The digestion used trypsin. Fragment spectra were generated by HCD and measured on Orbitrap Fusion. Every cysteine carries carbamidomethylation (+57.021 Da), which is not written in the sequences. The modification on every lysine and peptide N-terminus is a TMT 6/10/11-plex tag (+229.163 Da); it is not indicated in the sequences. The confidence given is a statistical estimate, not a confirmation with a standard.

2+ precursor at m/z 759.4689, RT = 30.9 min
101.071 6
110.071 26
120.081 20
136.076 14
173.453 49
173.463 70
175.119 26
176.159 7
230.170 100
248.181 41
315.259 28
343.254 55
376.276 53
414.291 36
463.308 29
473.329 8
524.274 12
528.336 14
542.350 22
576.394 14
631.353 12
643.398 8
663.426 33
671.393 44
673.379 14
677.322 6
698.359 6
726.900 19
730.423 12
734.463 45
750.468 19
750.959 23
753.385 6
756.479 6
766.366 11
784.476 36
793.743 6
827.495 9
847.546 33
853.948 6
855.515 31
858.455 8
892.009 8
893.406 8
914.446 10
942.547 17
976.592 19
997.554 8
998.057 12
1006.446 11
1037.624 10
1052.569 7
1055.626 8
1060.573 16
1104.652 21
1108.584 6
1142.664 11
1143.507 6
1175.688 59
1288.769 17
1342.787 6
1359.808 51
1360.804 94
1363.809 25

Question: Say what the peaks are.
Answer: y1 at 376.276 | y2 at 463.308 | y3 at 576.394 | y4 at 663.426 | y5 at 734.463 | y6 at 847.546 | y7 at 976.592 | y8 at 1104.652 | y9 at 1175.688 | b1 at 343.254 | b2 at 414.291 | b3 at 542.350 | b4 at 671.393 | b5 at 784.476 | b6 at 855.515 | b7 at 942.547 | b8 at 1055.626 | b9 at 1142.664 | b8-H2O at 1037.624 | a1 at 315.259 | a4 at 643.398 | a5 at 756.479 | precursor-H2O²⁺ at 750.468 | precursor-NH3²⁺ at 750.959 | Imm-Q at 101.071 | intact tag at 230.170

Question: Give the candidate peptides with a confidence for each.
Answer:
#1 IAQEIASLSK, confident
Probably mixed in: EMFEVTGLHDVDQGWMR, 3+, precursor 760.37. Ions: y1 at 175.119 | y5 at 677.322 | b4 at 766.366 | y8 at 1006.446 | y9 at 1143.507